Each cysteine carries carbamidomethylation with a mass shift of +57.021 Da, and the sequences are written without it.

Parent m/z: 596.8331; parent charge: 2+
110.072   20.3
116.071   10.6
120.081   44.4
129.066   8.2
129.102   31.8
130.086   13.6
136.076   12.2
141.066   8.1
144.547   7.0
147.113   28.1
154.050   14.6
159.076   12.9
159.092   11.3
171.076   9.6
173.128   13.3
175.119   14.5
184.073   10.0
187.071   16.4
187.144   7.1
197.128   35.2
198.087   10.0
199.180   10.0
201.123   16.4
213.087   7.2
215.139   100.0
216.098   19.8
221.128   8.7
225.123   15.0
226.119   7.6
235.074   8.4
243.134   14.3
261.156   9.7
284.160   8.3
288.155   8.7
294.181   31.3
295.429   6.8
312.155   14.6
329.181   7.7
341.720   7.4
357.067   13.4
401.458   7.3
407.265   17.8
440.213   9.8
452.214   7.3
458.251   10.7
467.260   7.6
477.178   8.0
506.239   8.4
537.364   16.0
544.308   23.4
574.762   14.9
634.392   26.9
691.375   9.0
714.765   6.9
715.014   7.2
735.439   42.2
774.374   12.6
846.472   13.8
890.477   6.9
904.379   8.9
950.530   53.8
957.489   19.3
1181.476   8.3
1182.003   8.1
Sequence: EISQTGGLLFK, firm, 99%
Mods: none
Calculated monoisotopic mass: 1191.6499 Da
Mass error: +1.4 ppm
Matched intensity: 55%
Backbone bonds with an ion: 6 of 10
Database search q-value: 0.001
Source protein: 4-amino-5-hydroxymethyl-2-methylpyrimidine phosphate synthase (A0A0F7SME3)
Residues: 334-344
Observed mass: 1191.652 Da
Stretches of unproven order: E1-I2, S3-Q4, G6-L8
Ions assigned:
mz,ion
147.113,y1 +K
294.181,y2 +F
407.265,y3 +L
634.392,y6 +GGL
735.439,y7 +T
950.530,y9 +SQ
243.134,b2 +EI
129.102,y1-18
130.086,y1-17
846.472,y8-17
467.260,y9-17^2
225.123,b2-18
312.155,b3-18
440.213,b4-18
215.139,a2
141.066,TG-18 internal
159.076,TG internal
173.128,IS-28 internal
198.087,SQ-18 internal
201.123,IS internal
216.098,SQ internal
329.181,ISQ internal
120.081,F immonium

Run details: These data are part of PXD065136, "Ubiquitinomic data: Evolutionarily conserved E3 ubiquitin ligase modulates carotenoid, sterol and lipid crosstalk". Species: Phaffia rhodozyma. Conditions of this sample: strain: CBS 6938; material: cells; time: 12 h culture; extract: K-ε-GG ubiquitin remnant peptide enrichment. The sample was digested using trypsin. Mass spectrometer: Q Exactive HF-X. Fragmentation method: HCD.